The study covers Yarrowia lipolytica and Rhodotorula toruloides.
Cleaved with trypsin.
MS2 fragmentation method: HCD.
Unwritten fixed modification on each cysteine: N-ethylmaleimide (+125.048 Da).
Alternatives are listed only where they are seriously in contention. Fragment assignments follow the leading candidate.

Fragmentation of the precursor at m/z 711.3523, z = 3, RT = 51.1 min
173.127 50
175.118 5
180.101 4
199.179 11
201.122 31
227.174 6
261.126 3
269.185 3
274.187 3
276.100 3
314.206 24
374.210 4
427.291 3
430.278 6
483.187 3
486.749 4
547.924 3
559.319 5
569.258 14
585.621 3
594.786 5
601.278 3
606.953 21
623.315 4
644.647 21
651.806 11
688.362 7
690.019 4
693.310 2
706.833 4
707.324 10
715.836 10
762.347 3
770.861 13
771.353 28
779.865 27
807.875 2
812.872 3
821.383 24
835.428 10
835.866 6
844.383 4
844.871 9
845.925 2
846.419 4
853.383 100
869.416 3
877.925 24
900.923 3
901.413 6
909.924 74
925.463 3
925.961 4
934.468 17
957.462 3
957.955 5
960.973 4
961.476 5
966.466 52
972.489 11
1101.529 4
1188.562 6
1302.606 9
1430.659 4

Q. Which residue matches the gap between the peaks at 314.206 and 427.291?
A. Peak-to-peak difference 113.085; matches leucine or isoleucine (L/I), residue mass 113.084.

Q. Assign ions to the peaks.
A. y1 +R (175.12), y2 +V (274.19), y4 +GV (430.28), y5 +E (559.32), y6 +E (688.36), y7 +F (835.43), y8 +H (972.49), y8++ (486.75), y9 +E (1101.53), y10 +S (1188.56), y10++ (594.79), y11 +N (1302.61), y11++ (651.81), y12 +Q (1430.66), y12++ (715.84), y13++ +Q (779.87), y14++ +M(+15.99) (853.38), y15++ +I (909.92), y15+++ (606.95), y16++ +I (966.47), y16+++ (644.65), b2 +SI (201.12), b3 +I (314.21), b4 +I (427.29), y12-H2O++ (706.83), y12-NH3++ (707.32), y13-H2O++ (770.86), y13-NH3++ (771.35), y14-CH4SO++ (821.38), y14-H2O++ (844.38), y14-NH3++ (844.87), y15-CH4SO++ (877.93), y15-H2O++ (900.92), y15-NH3++ (901.41), y16-CH4SO++ (934.47), y16-H2O++ (957.46), y16-NH3++ (957.96), a2 (173.13), precursor-CH4SO+++ (690.02), int II-CO (199.18), int II (227.17), int IM(+15.99) (261.13), int M(+15.99)Q (276.10), int IIM(+15.99) (374.21)

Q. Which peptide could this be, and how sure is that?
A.
  SIIIM(+15.99)QQNSEHFEEGVVR, probability 0.99